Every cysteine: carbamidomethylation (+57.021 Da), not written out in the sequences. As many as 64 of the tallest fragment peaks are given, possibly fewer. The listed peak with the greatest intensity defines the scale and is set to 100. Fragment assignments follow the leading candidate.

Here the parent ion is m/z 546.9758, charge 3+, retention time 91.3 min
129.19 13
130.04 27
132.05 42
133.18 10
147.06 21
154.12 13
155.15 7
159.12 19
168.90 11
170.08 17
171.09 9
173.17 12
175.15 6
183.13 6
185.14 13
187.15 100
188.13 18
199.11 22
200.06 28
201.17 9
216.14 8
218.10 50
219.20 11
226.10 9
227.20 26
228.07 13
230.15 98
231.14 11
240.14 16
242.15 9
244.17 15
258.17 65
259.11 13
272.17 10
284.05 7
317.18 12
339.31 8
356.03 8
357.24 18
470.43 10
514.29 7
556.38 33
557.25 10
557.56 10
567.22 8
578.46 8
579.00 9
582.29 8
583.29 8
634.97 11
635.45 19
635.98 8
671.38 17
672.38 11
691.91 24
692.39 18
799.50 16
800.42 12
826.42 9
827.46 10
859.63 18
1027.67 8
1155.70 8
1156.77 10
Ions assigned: 147.06 = y1 +K; 218.10 = y2 +A; 317.18 = y3 +V; 556.38 = y6 +PAA; 671.38 = y7 +D; 799.50 = y8 +K; 514.29 = y10++ +NL; 1155.70 = y11 +E; 578.46 = y11++; 634.97 = y12++ +L; 691.91 = y13++ +L; 258.17 = b2 +AW; 240.14 = b2-H2O; 230.15 = a2; 159.12 = imm. W; 557.25 = y6 iso1
Assignment: AWLLENLKDPAAVAK, 99%
Chemical formula: C76H123N19O21
Monoisotopic mass: 1637.9141 Da
Precursor mass error: -5.2 ppm
Share of listed intensity explained: 37%
Bond coverage: 10 of 14
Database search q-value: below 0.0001
Protein's organism: Prymnesium parvum
Measured neutral mass: 1637.906 Da
Order not fixed by the main ion series: A1-W2, N6-L7, P10-A12

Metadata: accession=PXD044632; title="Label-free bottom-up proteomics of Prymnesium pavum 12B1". The analysed material came from Prymnesium parvum. The sample: strain: 12B1; material: lyophilized cell pellet; extract: tryptic peptides (urea/SDS lysate). Peptides were generated by digestion with trypsin. Instrument: Orbitrap Fusion (fragmentation by HCD). Fragment m/z values are accurate only to about 0.5.